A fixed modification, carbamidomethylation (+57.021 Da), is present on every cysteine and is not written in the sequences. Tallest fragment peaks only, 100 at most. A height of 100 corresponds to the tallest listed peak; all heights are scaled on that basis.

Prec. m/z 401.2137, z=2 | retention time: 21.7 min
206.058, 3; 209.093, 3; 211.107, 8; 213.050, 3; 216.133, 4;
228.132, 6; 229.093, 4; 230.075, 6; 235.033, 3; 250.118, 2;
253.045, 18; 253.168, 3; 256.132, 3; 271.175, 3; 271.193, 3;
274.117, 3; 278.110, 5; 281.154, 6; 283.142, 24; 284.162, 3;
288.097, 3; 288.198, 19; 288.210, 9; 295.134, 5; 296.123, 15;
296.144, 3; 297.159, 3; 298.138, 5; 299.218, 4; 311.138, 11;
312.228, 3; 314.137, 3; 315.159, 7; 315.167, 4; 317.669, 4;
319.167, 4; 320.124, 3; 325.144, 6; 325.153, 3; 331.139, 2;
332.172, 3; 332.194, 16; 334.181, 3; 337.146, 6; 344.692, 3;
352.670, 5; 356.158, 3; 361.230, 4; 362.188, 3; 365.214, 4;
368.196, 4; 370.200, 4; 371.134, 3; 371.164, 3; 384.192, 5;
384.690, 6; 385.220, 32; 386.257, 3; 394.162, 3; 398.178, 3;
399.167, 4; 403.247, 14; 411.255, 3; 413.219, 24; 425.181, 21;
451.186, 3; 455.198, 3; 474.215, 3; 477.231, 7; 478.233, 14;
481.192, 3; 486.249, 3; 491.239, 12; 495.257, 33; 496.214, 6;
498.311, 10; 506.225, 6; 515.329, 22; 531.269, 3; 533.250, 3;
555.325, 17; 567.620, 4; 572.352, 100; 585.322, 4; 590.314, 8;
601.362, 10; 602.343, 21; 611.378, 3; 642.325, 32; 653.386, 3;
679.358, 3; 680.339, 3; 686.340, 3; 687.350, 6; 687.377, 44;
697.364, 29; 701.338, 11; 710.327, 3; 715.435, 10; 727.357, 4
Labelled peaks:
288.198,y2
515.329,y4
572.352,y5
687.377,y6
230.075,b2
271.175,y2-NH3
385.220,y3-NH3
498.311,y4-NH3
555.325,y5-NH3
213.050,b2-NH3
496.214,b5-H2O
Best match: NDGLNIR [95%]
Modifications: none | Theoretical neutral mass: 800.4141 Da | Precursor error: -1.5 ppm | Intensity explained: 31% | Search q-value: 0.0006 | Protein's organism: Caulobacter vibrioides | Measured neutral mass: 800.413 Da

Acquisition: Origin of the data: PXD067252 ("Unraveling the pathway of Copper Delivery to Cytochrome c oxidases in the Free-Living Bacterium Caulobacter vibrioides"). The sample comes from Caulobacter vibrioides NA1000. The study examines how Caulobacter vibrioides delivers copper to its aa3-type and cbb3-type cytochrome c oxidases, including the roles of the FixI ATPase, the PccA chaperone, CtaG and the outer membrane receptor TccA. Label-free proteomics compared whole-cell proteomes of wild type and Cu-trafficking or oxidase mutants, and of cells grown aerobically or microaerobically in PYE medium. Conditions of this sample: strain: NA1000; material: whole cells. Protease used: trypsin. Mass spectrometer: timsTOF Pro.